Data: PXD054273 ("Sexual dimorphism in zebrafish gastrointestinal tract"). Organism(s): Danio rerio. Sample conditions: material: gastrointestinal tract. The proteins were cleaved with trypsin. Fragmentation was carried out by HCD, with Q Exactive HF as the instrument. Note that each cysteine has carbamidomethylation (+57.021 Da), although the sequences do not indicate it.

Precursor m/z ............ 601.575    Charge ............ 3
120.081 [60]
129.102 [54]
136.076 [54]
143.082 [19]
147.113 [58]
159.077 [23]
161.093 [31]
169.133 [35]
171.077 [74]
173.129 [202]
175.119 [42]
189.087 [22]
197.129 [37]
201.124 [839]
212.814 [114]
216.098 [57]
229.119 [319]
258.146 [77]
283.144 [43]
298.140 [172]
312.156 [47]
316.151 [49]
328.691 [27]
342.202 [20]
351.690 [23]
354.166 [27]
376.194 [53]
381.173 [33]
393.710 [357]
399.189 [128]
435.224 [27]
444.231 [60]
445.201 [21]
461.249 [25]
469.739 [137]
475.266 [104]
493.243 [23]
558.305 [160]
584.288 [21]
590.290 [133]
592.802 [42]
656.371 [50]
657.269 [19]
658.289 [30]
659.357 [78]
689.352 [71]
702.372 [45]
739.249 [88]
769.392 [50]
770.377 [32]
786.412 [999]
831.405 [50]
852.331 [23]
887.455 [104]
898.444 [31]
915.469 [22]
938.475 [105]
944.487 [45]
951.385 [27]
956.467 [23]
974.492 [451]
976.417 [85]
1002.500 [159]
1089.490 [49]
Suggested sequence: NRPCEM[Oxidation]FICECDR
Probability: 0.90
Mods: oxidation on M6
Monoisotopic mass: 1801.7004 Da
Cleavages seen: 4 of 12
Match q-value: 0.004
Protein: Phospholipase A2 (pla2g1b, A9C458)
Peak assignments: 120.081 -> Imm-F, 175.119 -> y1, 657.269 -> b5, 739.249 -> y5, 852.331 -> y6, 951.385 -> b7
Probably co-isolated: DISTPVDVSNR [z=2] - 229.119 -> b2, 316.151 -> b3, 376.194 -> y3, 590.290 -> y5, 689.352 -> y6, 786.412 -> y7, 887.455 -> y8, 974.492 -> y9